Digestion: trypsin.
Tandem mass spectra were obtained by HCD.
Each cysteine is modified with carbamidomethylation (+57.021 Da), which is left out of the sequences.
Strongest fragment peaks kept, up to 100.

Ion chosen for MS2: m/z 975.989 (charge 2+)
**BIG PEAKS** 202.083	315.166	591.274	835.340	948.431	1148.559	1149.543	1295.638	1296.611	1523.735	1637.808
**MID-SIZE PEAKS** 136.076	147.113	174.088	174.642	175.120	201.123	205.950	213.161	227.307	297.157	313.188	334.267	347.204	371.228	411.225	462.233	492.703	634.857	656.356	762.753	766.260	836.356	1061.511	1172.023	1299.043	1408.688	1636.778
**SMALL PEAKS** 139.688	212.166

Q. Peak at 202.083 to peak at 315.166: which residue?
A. The two peaks differ by 113.083; this matches leucine or isoleucine (L/I), residue mass 113.084.

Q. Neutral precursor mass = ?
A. The neutral mass is 1949.963 Da, from (m/z − 1.00728) × 2.

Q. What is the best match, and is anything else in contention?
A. {"NSLIDLFSLLEDEDATR": "firm, 99%"}

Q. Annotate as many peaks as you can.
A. 174.09 -> a2, 175.12 -> y1, 201.12 -> SL internal, 202.08 -> b2, 297.16 -> b3-H2O, 315.17 -> b3, 347.20 -> y3, 411.23 -> b4-NH3, 462.23 -> y4, 591.27 -> y5, 656.36 -> b6, 835.34 -> y7, 948.43 -> y8, 1061.51 -> y9, 1148.56 -> y10, 1408.69 -> y12, 1523.74 -> y13, 1636.78 -> y14

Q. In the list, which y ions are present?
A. y1, y3, y4, y5, y7, y8, y9, y10, y12, y13 and y14.